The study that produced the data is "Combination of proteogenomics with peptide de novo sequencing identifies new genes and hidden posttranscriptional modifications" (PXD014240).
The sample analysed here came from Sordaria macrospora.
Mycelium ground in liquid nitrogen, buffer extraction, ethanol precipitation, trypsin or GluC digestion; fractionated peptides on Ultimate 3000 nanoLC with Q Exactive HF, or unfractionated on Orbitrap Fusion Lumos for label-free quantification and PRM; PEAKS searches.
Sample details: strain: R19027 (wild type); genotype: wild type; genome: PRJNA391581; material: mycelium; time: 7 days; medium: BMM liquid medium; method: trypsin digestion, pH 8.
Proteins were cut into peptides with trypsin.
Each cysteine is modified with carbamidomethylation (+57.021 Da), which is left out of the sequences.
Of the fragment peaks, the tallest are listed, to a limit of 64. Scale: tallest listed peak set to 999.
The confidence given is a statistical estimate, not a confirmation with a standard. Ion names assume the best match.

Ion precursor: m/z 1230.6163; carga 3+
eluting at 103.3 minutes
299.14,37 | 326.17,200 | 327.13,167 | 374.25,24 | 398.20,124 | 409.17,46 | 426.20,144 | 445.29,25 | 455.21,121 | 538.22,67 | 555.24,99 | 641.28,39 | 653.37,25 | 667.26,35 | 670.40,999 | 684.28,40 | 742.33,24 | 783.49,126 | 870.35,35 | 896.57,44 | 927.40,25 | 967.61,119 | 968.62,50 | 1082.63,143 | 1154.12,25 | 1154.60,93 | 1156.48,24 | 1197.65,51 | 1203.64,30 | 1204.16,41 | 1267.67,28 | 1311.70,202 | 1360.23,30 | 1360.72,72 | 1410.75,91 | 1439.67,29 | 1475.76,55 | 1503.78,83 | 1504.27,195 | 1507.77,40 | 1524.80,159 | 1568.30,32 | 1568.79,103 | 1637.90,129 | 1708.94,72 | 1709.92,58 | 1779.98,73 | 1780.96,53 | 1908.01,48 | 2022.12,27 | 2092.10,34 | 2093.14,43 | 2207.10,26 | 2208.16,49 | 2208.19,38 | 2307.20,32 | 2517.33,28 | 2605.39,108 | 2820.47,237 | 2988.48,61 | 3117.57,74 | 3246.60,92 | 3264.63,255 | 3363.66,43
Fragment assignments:
ion	m/z
a(3)	299.14
int(PVE)	326.17
b(3)	327.13
y(3)	374.25
a(4)	398.20
b(4)-NH3	409.17
b(4)	426.20
y(4)	445.29
int(PVEE)	455.21
b(5)-NH3	538.22
b(5)	555.24
int(PVEEGE)	641.28
y(6)-NH3	653.37
b(6)-NH3	667.26
y(6)	670.40
b(6)	684.28
y(7)	783.49
b(8)	870.35
y(8)	896.57
y(9)	967.61
y(10)	1082.63
y(22)++	1154.12
b(11)	1156.48
y(11)	1197.65
y(23)++	1203.64
y(24)++	1267.67
y(12)	1311.70
y(26)++	1360.23
y(13)	1410.75
y(29)++	1503.78
y(29)++ M+1	1504.27
y(14)-NH3	1507.77
y(14)	1524.80
y(30)++	1568.30
y(30)++ M+1	1568.79
y(15)	1637.90
y(16)	1708.94
y(17)	1779.98
y(19)	2022.12
y(20)	2093.14
y(21)	2208.16
y(22)	2307.20
y(24)-NH3	2517.33
y(25)	2605.39
y(27)	2820.47
y(30)-H2O	3117.57
y(31)-H2O	3246.60
y(31)	3264.63
y(32)	3363.66
Proposed sequence: DNPVEEGETNAQVVDALEAALNVNDDALIPQAAKR
Est. probability: 0.99
Other possibilities: n/a
PTMs: none; Chemical formula: C155H253N45O59; Mass error: +2.4 ppm; Cleavages seen: 27 of 34; Protein: Uncharacterized protein (SMACR_04104, A0A8S8ZM14); Protein positions: 146-180; Residues the ladder does not order: D1-P3, G7-E8, L17-E18, P30-Q31, A33-R35